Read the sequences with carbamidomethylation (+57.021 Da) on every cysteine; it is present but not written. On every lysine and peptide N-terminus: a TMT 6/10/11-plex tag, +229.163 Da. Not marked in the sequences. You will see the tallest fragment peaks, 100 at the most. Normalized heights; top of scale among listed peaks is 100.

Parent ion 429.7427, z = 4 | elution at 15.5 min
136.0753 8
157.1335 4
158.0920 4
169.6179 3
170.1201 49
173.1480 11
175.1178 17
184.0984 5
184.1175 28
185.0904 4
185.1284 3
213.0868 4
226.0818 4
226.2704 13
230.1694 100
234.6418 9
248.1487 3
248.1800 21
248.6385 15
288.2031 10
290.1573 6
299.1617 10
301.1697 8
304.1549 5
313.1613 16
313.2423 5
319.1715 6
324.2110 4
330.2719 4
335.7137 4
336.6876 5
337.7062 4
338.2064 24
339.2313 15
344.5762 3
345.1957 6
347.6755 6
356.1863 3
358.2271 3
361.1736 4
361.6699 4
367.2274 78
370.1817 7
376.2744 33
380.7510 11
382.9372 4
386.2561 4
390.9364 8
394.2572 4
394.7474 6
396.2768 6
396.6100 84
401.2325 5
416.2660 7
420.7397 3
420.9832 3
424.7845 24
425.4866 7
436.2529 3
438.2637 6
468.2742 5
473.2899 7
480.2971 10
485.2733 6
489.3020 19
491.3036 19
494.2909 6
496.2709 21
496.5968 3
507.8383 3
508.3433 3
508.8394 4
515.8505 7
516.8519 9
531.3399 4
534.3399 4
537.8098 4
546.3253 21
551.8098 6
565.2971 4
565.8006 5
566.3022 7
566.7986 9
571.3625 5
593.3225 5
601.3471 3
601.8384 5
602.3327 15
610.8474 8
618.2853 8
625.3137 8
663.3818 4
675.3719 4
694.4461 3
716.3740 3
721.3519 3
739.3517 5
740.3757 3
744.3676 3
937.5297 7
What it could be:
#1 HEENEKDK [high]
Modified residues: only the fixed ones
Theoretical neutral mass: 1714.9458 Da
Precursor error: -2.4 ppm
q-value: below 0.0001
From protein: E3 ubiquitin-protein ligase TRIM37 (TRIM37, O94972)
Protein positions: 87-94
Taxon: Homo sapiens
Neutral mass: 1714.942 Da
Residues the ladder does not order: none
Matched peaks: y1 (376.2744), y2 (491.3036), y3++ (424.7845), y4++ (489.3020), y5++ (546.3253), y6++ (610.8474), y7++ (675.3719), b1 (367.2274), b1++ (184.1175), b2 (496.2709), b2++ (248.6385), b3 (625.3137), b3++ (313.1613), b4 (739.3517), b4++ (370.1817), y2-H2O (473.2899), y3-NH3++ (416.2660), y4-H2O++ (480.2971), y5-NH3++ (537.8098), y6-H2O++ (601.8384), y6-NH3++ (602.3327), b3-H2O++ (304.1549), b4-H2O (721.3519), b4-H2O++ (361.1736), b4-NH3++ (361.6699), a1 (339.2313), a2 (468.2742), prec-NH3++++ (425.4866), int NEK (601.3471), int NEKD (716.3740), cleaved tag (230.1694)

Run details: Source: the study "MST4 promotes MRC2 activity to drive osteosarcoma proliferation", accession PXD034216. The sample was sourced from Homo sapiens. The study examines how the kinase MST4 drives osteosarcoma cell proliferation. SaOS-2 osteosarcoma cells overexpressing MST4 were compared with empty-vector control cells (three dish replicates each) by TMT-labelled quantitative proteomics, with follow-up PRM validation and siRNA knockdown of candidate proteins. Sample conditions: strain: SaOS-2; material: osteosarcoma cells; tmt mix: MST4 overexpression and empty vector control, three replicates each. Protein cleavage by trypsin. The instrument was Orbitrap Fusion, and the fragmentation method was HCD.